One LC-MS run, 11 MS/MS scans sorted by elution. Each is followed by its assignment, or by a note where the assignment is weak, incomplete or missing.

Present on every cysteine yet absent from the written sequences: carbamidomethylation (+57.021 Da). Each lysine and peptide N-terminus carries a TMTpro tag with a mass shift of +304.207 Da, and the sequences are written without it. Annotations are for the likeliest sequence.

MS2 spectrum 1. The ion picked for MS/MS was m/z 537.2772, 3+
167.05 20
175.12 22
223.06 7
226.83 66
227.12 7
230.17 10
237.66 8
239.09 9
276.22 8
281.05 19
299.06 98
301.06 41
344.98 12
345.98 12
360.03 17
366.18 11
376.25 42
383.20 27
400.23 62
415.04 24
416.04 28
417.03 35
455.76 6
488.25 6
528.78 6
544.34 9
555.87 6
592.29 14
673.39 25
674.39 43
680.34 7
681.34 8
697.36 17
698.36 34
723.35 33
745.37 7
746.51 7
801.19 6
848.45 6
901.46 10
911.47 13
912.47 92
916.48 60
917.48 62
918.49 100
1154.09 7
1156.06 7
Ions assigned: no ion series assigned
Best match: no confident match
Precursor neutral mass: 1608.810 Da

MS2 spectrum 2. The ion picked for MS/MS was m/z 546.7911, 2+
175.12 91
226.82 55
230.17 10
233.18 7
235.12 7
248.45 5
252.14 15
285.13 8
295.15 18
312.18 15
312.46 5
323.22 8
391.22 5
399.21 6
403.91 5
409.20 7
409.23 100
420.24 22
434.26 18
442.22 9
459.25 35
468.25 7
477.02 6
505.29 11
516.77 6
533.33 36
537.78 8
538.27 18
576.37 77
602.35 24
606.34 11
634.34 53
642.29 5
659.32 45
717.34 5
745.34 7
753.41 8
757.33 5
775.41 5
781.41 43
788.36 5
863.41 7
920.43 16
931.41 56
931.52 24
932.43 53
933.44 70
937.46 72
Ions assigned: no ion series assigned
Best match: unknown
Precursor neutral mass: 1091.568 Da

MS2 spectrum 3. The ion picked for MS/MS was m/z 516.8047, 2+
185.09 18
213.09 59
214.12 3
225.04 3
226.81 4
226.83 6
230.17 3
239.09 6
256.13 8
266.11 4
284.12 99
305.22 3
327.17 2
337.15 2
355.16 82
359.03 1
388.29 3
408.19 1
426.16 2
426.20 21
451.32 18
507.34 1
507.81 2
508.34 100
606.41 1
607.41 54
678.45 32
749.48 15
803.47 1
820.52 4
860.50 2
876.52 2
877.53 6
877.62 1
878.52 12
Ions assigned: no ion series assigned
Best match: unknown
Precursor neutral mass: 1031.595 Da

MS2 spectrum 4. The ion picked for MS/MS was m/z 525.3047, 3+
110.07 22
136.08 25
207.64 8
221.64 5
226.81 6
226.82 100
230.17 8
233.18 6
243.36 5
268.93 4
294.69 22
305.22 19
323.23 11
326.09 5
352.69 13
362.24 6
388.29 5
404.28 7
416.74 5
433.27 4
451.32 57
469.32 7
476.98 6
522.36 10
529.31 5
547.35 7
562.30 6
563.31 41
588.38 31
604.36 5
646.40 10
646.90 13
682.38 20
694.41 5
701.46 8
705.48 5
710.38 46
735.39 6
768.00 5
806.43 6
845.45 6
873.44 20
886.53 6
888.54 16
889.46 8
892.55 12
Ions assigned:
110.07: imm. H
136.08: imm. Y
294.69: y2^2+
305.22: cleaved tag
362.24: b1
451.32: y1
563.31: b3
588.38: y2
682.38: a4
701.46: y3
710.38: b4
845.45: a5
873.44: b5
Best match: GSNFYLHK - probable, 90%
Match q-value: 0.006 | Precursor neutral mass: 1572.892 Da

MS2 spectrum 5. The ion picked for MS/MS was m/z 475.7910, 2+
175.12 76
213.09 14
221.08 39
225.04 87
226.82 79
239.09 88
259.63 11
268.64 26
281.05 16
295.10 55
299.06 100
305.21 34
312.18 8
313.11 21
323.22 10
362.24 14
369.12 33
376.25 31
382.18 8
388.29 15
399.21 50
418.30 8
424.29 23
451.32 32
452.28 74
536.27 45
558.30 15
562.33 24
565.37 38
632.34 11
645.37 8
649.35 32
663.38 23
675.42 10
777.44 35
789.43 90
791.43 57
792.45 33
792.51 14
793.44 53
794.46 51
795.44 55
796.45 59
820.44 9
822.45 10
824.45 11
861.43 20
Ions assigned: no ion series assigned
Best match: unidentified
Precursor neutral mass: 949.567 Da

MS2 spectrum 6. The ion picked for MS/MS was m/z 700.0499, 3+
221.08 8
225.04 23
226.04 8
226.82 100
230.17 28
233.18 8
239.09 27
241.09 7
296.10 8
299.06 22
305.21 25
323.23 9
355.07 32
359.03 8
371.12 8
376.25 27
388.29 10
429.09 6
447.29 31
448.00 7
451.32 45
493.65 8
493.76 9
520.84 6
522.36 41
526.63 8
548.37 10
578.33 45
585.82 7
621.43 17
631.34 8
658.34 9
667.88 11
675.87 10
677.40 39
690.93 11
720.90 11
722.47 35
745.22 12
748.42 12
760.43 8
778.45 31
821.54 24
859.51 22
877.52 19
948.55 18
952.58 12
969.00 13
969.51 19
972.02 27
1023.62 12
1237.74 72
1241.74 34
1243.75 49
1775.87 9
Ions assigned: no ion series assigned
Best match: unknown
Precursor neutral mass: 2097.128 Da
A peptide near this m/z would explain some peaks: AAMVTVAK [z=2] - b2 447.29, y1 451.32, y2 522.36, b3 578.33, y3 621.43, b4 677.40, y4 722.47, b5 778.45, y5 821.54, b6 877.52, b7 948.55, y6 952.58, y7 1023.62

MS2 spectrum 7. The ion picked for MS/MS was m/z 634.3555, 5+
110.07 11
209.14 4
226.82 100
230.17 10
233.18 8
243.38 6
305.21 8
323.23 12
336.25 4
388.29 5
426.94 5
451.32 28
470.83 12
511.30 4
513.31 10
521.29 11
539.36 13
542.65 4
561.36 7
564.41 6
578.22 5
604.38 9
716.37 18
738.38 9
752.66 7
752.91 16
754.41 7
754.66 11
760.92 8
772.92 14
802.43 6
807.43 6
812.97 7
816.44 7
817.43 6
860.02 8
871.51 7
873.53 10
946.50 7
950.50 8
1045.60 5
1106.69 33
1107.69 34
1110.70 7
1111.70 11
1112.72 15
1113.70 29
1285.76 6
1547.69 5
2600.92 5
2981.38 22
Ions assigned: no ion series assigned
Best match: no confident match
Precursor neutral mass: 3166.741 Da

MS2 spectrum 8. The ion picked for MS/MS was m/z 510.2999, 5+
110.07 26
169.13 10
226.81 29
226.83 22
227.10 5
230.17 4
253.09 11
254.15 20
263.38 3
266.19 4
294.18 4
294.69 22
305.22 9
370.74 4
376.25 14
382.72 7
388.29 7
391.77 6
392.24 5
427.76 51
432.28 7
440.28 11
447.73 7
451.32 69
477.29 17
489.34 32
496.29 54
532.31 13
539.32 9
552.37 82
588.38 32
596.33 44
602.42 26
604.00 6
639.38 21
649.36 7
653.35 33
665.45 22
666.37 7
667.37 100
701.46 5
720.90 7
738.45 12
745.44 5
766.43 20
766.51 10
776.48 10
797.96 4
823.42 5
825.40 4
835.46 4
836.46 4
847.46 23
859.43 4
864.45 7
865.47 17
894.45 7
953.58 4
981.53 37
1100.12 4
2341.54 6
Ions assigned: no ion series assigned
Best match: unassigned
Precursor neutral mass: 2546.463 Da

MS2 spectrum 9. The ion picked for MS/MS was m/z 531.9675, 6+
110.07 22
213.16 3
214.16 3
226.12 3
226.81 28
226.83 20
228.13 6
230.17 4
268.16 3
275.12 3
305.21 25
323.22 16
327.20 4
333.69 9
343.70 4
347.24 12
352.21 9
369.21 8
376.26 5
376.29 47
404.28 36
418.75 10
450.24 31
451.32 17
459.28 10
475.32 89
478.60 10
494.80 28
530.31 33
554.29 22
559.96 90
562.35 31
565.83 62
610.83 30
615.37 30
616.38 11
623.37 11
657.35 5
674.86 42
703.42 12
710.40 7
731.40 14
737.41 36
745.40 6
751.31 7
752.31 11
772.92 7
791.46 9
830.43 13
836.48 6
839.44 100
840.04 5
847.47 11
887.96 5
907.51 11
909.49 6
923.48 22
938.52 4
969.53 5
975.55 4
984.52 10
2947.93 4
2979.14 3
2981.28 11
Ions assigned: no ion series assigned
Best match: not identified
Precursor neutral mass: 3185.761 Da

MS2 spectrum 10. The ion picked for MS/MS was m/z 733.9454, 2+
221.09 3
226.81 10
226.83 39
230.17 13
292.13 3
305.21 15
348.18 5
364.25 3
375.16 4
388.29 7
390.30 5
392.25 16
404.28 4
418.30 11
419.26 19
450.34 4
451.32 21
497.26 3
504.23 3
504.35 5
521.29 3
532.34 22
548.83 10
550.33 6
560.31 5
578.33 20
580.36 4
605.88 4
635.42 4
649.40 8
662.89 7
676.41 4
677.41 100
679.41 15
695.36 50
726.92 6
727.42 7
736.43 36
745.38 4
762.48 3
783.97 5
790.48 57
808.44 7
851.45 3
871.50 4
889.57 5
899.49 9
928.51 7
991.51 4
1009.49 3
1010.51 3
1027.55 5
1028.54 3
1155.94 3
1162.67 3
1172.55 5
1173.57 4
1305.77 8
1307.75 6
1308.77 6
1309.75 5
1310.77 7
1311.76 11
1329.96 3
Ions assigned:
305.21: cleaved tag
364.25: a1
392.25: b1
451.32: y1
550.33: a2
560.31: b2-H2O
578.33: b2
580.36: y2
649.40: a3
677.41: y3
762.48: a4
790.48: b4
889.57: y5
Best match: SWVIPEK - possible, 60%; else something else - possible, 40%
Precursor neutral mass: 1465.876 Da

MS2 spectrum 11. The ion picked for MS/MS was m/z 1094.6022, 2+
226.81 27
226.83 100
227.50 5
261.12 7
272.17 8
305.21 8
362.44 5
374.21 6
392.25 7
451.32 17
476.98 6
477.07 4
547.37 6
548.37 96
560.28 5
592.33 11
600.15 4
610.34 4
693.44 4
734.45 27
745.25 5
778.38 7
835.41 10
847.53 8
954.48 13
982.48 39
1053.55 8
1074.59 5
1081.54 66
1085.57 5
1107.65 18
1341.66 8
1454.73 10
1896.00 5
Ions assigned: no ion series assigned
Best match: not identified
Precursor neutral mass: 2187.190 Da

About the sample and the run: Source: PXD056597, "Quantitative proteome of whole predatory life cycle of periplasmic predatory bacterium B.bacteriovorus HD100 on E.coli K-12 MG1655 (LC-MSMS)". Material from Bdellovibrio bacteriovorus HD100 was analysed. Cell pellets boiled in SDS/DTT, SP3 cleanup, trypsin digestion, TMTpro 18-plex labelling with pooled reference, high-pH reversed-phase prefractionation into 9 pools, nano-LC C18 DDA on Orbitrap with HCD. Sample details: strain: HD100 and K-12 MG1655; material: cell pellet; genotype: wild type; medium: Ca/HEPES buffer. Digestion enzyme: trypsin. What were the spectra measured on? Orbitrap Fusion Lumos.